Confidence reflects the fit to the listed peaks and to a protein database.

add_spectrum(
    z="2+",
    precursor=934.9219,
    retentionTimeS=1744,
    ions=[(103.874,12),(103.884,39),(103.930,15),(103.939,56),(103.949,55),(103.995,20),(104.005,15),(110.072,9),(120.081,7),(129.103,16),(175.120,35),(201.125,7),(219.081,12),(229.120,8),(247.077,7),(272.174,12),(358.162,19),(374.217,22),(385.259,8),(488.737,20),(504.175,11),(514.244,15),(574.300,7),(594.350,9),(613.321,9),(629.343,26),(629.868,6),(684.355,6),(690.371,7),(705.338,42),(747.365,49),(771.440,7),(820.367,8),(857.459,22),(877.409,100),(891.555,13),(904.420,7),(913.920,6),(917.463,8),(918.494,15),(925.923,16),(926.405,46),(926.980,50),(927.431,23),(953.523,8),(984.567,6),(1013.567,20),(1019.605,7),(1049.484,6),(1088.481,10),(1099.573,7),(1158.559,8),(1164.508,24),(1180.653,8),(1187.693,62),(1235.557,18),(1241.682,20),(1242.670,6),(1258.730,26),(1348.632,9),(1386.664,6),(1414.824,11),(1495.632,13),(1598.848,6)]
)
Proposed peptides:
#1 DMEGALFERDMAEQAR 99%
PTMs: none | Chemical formula: C76H121N23O28S2 | Calculated mass: 1867.8193 Da | Cleavages seen: 10 of 15 | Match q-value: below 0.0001 | Source protein: TPR/GGDEF domain protein (DVU_2763, Q727U1) | Protein's organism: Nitratidesulfovibrio vulgaris | Measured neutral mass: 1867.829 Da
Assigned peaks: 120.081 [imm. F]; 175.120 [y1]; 219.081 [a2]; 247.077 [b2]; 374.217 [y3]; 488.737 [y8++]; 504.175 [b5]; 574.300 [y5]; 705.338 [y6]; 747.365 [y13++]; 820.367 [y7]; 877.409 [y15++]; 925.923 [p-H2O++]; 926.405 [p-NH3++]; 1049.484 [b9]; 1088.481 [y9-NH3]; 1164.508 [b10]; 1235.557 [y10-NH3]; 1348.632 [y11-NH3]; 1495.632 [b13]

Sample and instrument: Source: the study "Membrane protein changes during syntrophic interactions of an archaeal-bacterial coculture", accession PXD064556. Organisms in this study: Nitratidesulfovibrio vulgaris str. Hildenborough and Methanococcus maripaludis S2. Sample details: material: whole cells; medium: CCMA medium, anaerobic, 37 °C; time: stationary phase. Protein cleavage by trypsin. Which instrument and fragmentation? Orbitrap Exploris 480 and HCD.